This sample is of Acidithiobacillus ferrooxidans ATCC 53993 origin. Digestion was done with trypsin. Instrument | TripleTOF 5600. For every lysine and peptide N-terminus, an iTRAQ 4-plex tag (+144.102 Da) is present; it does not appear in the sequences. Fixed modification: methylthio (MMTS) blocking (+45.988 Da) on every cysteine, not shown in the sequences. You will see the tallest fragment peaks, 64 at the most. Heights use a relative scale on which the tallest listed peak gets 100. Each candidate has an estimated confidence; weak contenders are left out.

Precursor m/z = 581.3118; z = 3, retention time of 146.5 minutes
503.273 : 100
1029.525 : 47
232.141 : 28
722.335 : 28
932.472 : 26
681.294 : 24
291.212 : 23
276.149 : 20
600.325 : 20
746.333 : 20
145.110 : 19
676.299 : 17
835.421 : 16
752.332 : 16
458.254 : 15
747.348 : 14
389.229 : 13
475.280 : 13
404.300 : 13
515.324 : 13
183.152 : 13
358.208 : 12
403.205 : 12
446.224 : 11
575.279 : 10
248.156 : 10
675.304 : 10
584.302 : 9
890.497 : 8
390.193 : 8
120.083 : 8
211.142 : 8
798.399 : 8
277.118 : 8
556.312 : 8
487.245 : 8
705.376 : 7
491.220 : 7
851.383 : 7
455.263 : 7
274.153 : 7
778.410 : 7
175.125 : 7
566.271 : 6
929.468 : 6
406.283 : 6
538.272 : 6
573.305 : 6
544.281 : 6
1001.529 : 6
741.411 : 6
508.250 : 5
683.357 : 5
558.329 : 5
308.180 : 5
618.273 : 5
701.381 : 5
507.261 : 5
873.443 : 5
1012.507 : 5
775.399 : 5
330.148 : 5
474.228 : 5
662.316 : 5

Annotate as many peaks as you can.
y2 +GR (232.141) | y4 +VD (446.224) | y5 +E (575.279) | y6 +F (722.335) | y7 +I (835.421) | y8 +P (932.472) | y9 +P (1029.525) | b1 +M (276.149) | b2 +L (389.229) | b3 +N (503.273) | b4 +P (600.325) | y9-NH3 (1012.507) | b7-NH3 (890.497) | a1 (248.156) | a3 (475.280) | int(PI) (211.142) | int(FE) (277.118) | int(PIF) (358.208) | int(PPIF) (455.263) | int(PPIFE) (584.302) | Imm-F (120.083)

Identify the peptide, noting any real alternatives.
MLNPIPPIFEVDGR (99%)

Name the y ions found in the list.
y2, y4, y5, y6, y7, y8 and y9.

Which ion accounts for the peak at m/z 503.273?
m/z 503.273, ion b3, the first 3 residues (MLN), charge 1+.

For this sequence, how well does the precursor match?
The theoretical value, m/z 581.3191, yields a relative error of -12.6 ppm.